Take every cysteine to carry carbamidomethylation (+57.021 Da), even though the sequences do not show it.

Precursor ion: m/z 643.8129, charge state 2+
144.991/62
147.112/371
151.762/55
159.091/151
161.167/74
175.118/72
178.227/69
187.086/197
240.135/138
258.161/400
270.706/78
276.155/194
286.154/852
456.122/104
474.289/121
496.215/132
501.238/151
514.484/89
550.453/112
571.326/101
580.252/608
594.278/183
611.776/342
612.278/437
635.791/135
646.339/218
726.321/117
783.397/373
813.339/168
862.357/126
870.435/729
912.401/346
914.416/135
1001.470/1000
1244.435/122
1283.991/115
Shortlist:
#1 VWMSHGDVVEK	confident
Modifications: none; Monoisotopic mass: 1285.6125 Da; Bonds covered: 9 of 10; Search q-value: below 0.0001; Protein match: GMP synthase [glutamine-hydrolyzing] (guaA, Q6MLD2); Protein's organism: Bdellovibrio bacteriovorus; Neutral mass: 1285.611 Da
Fragment matches: 1001.470 [y9]; 286.154 [b2]; 870.435 [y8]; 258.161 [a2]; 783.397 [y7]; 147.112 [y1]; 912.401 [b8]; 646.339 [y6]; 276.155 [y2]; 594.278 [y10++]; 813.339 [b7]; 501.238 [y9++]; 159.091 [imm(W)]; 474.289 [y4]

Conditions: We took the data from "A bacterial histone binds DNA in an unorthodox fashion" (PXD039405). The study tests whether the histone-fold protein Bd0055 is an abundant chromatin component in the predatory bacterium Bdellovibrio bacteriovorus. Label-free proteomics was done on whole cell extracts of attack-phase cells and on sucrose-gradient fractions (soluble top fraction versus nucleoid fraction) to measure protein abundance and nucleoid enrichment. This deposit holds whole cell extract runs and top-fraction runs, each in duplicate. The sample: organism: Bdellovibrio bacteriovorus; material: cells; extract: whole cell extract; method: Q Exactive, HCD, 120 min gradient. enzyme=trypsin. Fragmentation technique: HCD.